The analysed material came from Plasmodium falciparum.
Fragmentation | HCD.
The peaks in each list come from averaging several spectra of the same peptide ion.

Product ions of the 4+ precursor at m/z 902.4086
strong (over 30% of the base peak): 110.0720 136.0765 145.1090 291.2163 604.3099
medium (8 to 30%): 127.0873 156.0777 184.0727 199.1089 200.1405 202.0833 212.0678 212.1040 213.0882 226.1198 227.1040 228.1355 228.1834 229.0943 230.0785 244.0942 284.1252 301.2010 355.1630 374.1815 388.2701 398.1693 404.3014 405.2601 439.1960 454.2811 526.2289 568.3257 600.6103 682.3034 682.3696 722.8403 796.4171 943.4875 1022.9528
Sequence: [+144.1021]-NDWC[+57.0215]NSNHK[+144.1021]PEEMNLNDYNFNNNYK[+144.1021] (90%)
Monoisotopic mass: 3605.6054 Da
Explained intensity: 62%
Order taken from the database: N1-D2, W3-K9, P10-E12, M13-N14, L15-N19
Peak labels:
110.0720,Imm-H
136.0765,Imm-Y
145.1090,tag ion
184.0727,internal-NS-H2O
199.1089,internal-PE-CO
200.1405,internal-NL-CO
202.0833,internal-NS
227.1040,internal-PE
228.1355,internal-NL
229.0943,internal-NN
230.0785,internal-ND
291.2163,y1
374.1815,b2
454.2811,y2
568.3257,y3
600.6103,b12+++
682.3034,b14+++
682.3696,y4
722.8403,b9++
796.4171,y5
943.4875,y6
1022.9528,b14++